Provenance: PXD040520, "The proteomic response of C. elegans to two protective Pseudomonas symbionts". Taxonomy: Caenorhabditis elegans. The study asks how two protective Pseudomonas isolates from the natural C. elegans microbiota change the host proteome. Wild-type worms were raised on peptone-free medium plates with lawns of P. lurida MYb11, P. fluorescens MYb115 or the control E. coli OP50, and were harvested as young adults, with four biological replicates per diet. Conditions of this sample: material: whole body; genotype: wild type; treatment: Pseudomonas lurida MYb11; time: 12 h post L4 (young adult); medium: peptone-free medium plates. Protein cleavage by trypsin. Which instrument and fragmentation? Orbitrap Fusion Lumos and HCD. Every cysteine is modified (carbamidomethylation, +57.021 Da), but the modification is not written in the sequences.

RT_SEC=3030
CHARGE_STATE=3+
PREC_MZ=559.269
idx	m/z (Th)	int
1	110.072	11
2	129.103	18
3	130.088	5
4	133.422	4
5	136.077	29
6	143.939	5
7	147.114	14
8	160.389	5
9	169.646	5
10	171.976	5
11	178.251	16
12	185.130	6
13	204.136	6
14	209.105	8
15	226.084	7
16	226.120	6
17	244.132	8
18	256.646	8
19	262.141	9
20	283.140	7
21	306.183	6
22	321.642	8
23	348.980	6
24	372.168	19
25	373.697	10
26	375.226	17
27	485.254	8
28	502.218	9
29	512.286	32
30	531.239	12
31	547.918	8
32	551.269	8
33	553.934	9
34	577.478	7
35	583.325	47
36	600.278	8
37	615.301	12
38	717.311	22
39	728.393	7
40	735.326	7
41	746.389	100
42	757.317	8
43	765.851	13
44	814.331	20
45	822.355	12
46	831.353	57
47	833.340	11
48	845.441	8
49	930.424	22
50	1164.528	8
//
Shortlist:
1. KDEETGGNVYAHLDK	high
Calculated monoisotopic mass: 1674.7849 Da
Share of listed intensity explained: 72%
Bond coverage: 10 of 14
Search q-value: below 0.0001
Marked peaks: 110.07 [imm H]; 129.10 [y(1)-H2O]; 130.09 [y(1)-NH3]; 136.08 [imm Y]; 147.11 [y(1)]; 209.11 [int(AH)]; 226.12 [b(2)-H2O]; 244.13 [b(2)]; 256.65 [y(4)++]; 262.14 [y(2)]; 321.64 [b(6)-H2O++]; 372.17 [int(YAH)]; 373.70 [y(6)++]; 375.23 [y(3)]; 485.25 [int(YAHL)]; 502.22 [b(4)]; 512.29 [y(4)]; 583.33 [y(5)]; 717.31 [b(7)]; 746.39 [y(6)]; 765.85 [y(14)-NH3++]; 814.33 [b(8)-NH3]; 831.35 [b(8)]; 930.42 [b(9)]; 1164.53 [b(11)]